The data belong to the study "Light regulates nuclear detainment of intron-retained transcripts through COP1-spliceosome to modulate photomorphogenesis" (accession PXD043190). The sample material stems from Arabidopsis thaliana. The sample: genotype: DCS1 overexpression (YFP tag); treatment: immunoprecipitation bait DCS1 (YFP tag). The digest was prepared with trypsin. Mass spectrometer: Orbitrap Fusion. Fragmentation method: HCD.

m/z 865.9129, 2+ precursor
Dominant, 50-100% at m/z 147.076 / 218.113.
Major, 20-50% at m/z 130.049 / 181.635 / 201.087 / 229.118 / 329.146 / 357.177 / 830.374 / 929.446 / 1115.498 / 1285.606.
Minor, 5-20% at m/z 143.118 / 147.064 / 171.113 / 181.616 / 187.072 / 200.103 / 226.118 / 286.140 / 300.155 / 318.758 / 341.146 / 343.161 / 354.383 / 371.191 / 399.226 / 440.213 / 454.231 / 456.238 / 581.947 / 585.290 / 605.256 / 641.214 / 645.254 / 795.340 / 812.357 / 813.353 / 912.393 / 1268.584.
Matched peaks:
y1: 147.076
y2: 218.113
b2: 229.118
b3: 343.161
b5: 605.256
b8: 830.374
b11: 1115.498
b13: 1285.606
y1-NH3: 130.049
y2-H2O: 200.103
y2-NH3: 201.087
y3-H2O: 329.146
b6-NH3: 645.254
b8-H2O: 812.357
b13-NH3: 1268.584
int. AV-CO: 143.118
int. AV: 171.113
int. GE: 187.072
int. GPA: 226.118
int. VGE: 286.140
int. EVA: 300.155
int. DGPA: 341.146
int. AVGE: 357.177
int. AVEA: 371.191
int. EVAV: 399.226
int. PAVGE: 454.231
Interpretation: LDNFDGPAVGEVAVEAQ (confidence 99%)
Modifications: none | Monoisotopic mass: 1729.8159 Da | Precursor mass error: -2.7 ppm | Explained intensity: 77% | Cleavages seen: 8 of 16 | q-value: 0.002 | Species: Arabidopsis thaliana | Order not fixed by the main ion series: L1-D2, F4-D5, G6-A8, V9-E11, V12-A13, V14-E15